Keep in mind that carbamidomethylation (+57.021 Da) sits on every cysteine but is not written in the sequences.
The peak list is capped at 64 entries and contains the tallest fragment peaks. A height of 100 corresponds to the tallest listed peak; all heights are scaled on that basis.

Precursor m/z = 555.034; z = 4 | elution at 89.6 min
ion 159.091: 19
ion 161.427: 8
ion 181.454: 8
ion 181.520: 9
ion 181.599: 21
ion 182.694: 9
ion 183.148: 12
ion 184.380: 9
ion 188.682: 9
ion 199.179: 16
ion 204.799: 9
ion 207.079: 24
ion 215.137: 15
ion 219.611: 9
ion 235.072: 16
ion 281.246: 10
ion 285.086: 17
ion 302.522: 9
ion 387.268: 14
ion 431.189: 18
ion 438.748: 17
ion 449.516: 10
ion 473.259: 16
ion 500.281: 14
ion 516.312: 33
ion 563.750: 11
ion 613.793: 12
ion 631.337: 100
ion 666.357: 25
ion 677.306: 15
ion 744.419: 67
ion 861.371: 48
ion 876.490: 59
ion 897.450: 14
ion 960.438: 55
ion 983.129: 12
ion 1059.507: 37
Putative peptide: M(ox)VEREEAVVWDILDEVIR
Match confidence: 90%
Modifications: oxidation on M1; Elemental formula: C97H157N25O32S; Theoretical neutral mass: 2216.1147 Da; Intensity explained: 49%; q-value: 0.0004; Neutral mass: 2216.107 Da; Order taken from the database: M1-A7, W10-I12, V16-R18
Assignments:
  631.337 y5
  744.419 y6
  960.438 b8
  861.371 b7
  1059.507 b9
  516.312 y4
  159.091 imm W
  431.189 b7^2+
  387.268 y3

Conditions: The proteins were cleaved with trypsin. Instrument: Orbitrap Fusion Lumos; fragmentation: HCD.